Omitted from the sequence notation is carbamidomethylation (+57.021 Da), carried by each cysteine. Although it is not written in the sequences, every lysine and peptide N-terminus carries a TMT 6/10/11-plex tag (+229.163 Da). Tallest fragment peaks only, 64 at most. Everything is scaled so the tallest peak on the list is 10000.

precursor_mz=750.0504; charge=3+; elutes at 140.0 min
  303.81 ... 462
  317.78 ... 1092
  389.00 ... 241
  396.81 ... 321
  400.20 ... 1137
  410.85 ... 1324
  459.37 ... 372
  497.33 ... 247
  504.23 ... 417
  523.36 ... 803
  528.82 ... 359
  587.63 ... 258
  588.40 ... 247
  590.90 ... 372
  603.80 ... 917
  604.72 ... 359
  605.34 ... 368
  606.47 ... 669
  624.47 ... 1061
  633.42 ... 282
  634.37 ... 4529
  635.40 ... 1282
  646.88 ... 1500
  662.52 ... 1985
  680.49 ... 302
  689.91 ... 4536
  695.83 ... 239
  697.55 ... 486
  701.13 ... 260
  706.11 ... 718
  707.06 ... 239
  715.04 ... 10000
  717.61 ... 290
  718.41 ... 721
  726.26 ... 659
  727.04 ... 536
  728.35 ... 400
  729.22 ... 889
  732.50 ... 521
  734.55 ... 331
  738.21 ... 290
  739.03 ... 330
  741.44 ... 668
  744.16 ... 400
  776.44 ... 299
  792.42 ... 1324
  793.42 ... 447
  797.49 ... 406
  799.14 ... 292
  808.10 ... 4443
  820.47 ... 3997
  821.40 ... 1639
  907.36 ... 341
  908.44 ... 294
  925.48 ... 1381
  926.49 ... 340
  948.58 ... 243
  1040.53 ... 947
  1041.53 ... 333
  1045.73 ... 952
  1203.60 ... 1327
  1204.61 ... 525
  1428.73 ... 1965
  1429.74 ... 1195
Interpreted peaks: y9++ (715.04), b13+++ (689.91), b4 (634.37), y10++ (808.10), b5 (820.47), b9++ (662.52), y9 (1428.73), b5 isotope (821.40), b12+++ (646.88), y5 (925.48), y7 (1203.60), b5++ (410.85), a5 (792.42), b4 isotope (635.40), y9 isotope (1429.74), b2 (400.20), b4++ (317.78), b7 (1045.73), y6 (1040.53), b11+++ (603.80), b7++ (523.36), y7 isotope (1204.61), y4 (797.49), b6++ (459.37), y5 isotope (926.49), y6 isotope (1041.53), b3 (497.33)
Suggested sequence: GLPHWPQYDQKEEY
Conf.: very high
Mods: only the fixed ones
Molecular formula: C99[13C]8H152N22[15N]2O29
Calculated mass: 2247.1366 Da
Precursor error: -3.2 ppm
Bonds covered: 12 of 13
Termini: one end was not made by the enzyme

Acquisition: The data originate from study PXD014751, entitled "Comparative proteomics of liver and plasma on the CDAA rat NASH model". Taxonomy: Rattus norvegicus. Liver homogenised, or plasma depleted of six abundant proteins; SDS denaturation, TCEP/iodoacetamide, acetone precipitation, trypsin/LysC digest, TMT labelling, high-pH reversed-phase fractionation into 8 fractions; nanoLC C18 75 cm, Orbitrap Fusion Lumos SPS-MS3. Proteolytic enzyme: trypsin. Instrument used: Orbitrap Fusion Lumos. Fragmentation used: CID. Fragment masses are of low resolution, good to about 0.5 m/z.